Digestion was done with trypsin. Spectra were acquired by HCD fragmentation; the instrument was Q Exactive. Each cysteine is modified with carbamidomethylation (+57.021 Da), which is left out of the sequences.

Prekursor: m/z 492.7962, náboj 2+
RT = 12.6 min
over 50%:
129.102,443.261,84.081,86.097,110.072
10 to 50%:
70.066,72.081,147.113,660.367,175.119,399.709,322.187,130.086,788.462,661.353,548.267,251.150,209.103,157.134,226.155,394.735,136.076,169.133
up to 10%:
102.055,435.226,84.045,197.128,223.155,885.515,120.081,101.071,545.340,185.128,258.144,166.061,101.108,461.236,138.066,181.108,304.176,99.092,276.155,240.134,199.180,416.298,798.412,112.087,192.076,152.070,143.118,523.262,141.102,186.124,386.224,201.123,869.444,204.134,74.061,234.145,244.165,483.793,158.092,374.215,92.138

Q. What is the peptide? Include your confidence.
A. {"VPKDEIKR": "99%"}

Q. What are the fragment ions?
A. {"443.261": "y7++", "84.081": "immonium K-NH3", "86.097": "immonium L/I", "70.066": "immonium P", "72.081": "immonium V", "660.367": "y5+", "175.119": "y1+", "788.462": "y6+", "394.735": "y6++", "169.133": "a2+", "102.055": "immonium E", "84.045": "immonium E-H2O", "197.128": "b2+", "885.515": "y7+", "545.340": "y4+", "101.108": "immonium K", "416.298": "y3+", "112.087": "immonium R-NH3", "386.224": "y6-NH3++", "483.793": "parent-H2O++", "158.092": "y1-NH3+"}

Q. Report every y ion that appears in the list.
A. y1, y3, y4, y5, y6 and y7.

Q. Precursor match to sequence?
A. The error is +1.5 ppm relative to the theoretical m/z of 492.7955.